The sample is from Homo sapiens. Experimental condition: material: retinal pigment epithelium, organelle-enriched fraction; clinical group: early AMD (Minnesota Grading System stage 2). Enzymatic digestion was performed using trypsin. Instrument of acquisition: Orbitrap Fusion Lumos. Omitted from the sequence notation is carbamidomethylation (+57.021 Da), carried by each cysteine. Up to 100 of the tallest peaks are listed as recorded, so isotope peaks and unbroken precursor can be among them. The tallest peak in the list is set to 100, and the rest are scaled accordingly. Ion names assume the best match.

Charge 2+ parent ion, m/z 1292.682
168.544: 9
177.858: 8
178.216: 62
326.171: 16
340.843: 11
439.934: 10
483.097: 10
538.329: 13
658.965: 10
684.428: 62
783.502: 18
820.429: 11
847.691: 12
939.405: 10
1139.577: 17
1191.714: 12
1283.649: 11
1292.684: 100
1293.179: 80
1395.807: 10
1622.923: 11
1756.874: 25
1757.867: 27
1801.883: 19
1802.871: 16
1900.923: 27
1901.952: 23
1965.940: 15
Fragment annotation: 684.428 (y(6)) | 783.502 (y(7) +V) | 1191.714 (y(11)) | 1622.923 (y(15)) | 1801.883 (b(18)) | 1900.923 (b(19) +V) | 1292.684 (precursor^2) | 326.171 (int(PLD)) | 538.329 (int(PLDLV)) | 1293.179 (precursor^2 isotope) | 1802.871 (b(18) isotope)
Putative peptide: ALCGFGGVLSCGLTHTAVVPLDLVK
Conf.: tentative
Neutral mass: 2583.349 Da